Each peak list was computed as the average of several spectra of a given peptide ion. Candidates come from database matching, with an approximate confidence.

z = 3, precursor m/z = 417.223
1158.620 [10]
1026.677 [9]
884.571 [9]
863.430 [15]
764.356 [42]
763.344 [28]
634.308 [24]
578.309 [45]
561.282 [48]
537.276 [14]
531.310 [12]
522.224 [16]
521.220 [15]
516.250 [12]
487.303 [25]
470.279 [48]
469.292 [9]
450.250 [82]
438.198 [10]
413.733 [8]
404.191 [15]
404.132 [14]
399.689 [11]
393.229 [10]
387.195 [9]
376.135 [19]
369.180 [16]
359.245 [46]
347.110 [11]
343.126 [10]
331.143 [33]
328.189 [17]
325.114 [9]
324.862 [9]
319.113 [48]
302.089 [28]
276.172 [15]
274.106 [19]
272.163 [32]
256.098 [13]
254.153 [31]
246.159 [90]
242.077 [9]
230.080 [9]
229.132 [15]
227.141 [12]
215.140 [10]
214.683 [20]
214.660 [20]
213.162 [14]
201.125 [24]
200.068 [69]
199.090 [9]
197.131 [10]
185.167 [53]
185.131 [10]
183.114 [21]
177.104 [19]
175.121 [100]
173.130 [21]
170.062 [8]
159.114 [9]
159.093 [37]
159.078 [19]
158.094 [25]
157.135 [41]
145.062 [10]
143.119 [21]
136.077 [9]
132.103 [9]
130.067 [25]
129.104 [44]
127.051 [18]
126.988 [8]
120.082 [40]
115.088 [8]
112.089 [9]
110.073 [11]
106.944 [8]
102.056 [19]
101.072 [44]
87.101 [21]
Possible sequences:
1) DGTIVSVQGFAR (0.99)
Modifications: none; Molecular formula: C54H88N16O18; Calculated mass: 1248.6463 Da; Explained intensity: 35%; Protein: Bifunctional protein PutA (putA, P09546); Residues the ladder does not order: D1-T3, V5-V7
Interpreted peaks:
* 101.072 = immonium Q
* 112.089 = immonium R-NH3
* 120.082 = immonium F
* 145.062 = a2
* 158.094 = y1-NH3
* 175.121 = y1
* 229.132 = y2-NH3
* 246.159 = y2
* 254.153 = int(GTI-H2O)
* 256.098 = b3-H2O
* 272.163 = int(GTI)
* 274.106 = b3
* 369.180 = b4-H2O
* 387.195 = b4
* 393.229 = y3
* 404.191 = int(QGFA)
* 450.250 = y4
* 561.282 = y5-NH3
* 578.309 = y5

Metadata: This one is from Escherichia coli. Which fragmentation method? HCD.